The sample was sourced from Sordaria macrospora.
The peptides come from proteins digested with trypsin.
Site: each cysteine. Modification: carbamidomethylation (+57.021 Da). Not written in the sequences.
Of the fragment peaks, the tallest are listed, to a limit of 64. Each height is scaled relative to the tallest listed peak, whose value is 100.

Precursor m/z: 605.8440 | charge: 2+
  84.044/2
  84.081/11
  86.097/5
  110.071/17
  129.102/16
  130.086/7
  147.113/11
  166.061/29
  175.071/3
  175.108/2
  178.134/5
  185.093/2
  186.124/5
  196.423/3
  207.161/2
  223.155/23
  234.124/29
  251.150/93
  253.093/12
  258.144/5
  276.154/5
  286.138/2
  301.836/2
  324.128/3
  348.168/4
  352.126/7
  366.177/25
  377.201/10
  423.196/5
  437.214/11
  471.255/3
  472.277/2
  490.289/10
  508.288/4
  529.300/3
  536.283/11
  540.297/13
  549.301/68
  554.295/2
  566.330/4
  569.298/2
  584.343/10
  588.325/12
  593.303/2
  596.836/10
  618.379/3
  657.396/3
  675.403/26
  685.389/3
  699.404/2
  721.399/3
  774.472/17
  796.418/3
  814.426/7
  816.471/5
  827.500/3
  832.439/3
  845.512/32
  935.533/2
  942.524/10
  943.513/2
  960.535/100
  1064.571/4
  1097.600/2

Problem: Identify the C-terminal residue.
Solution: Lysine, i.e. K.

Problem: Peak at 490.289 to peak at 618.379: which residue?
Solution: The step is 128.090; lysine (K) has residue mass 128.095 and matches it.

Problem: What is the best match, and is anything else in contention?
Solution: LHDAVGKLTEK
Reliability: confident

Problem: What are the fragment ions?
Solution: 147.113 [y1]; 276.154 [y2]; 377.201 [y3]; 490.289 [y4]; 618.379 [y5]; 675.403 [y6]; 774.472 [y7]; 845.512 [y8]; 960.535 [y9]; 1097.600 [y10]; 549.301 [y10²⁺]; 251.150 [b2]; 366.177 [b3]; 437.214 [b4]; 536.283 [b5]; 593.303 [b6]; 721.399 [b7]; 935.533 [b9]; 1064.571 [b10]; 129.102 [y1-H2O]; 130.086 [y1-NH3]; 258.144 [y2-H2O]; 472.277 [y4-H2O]; 657.396 [y6-H2O]; 827.500 [y8-H2O]; 942.524 [y9-H2O]; 943.513 [y9-NH3]; 540.297 [y10-H2O²⁺]; 348.168 [b3-H2O]; 816.471 [b8-H2O]; 223.155 [a2]; 508.288 [a5]; 596.836 [prec-H2O²⁺]; 186.124 [internal GK]; 253.093 [internal HD]; 286.138 [internal DAV]; 324.128 [internal HDA]; 423.196 [internal HDAV]; 84.044 [immonium E-H2O]; 84.081 [immonium K-NH3]; 86.097 [immonium L/I]; 110.071 [immonium H]

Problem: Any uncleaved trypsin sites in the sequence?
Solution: Missed cleavage count: 1; located after K7.

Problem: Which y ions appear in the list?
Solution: y1, y2, y3, y4, y5, y6, y7, y8, y9 and y10.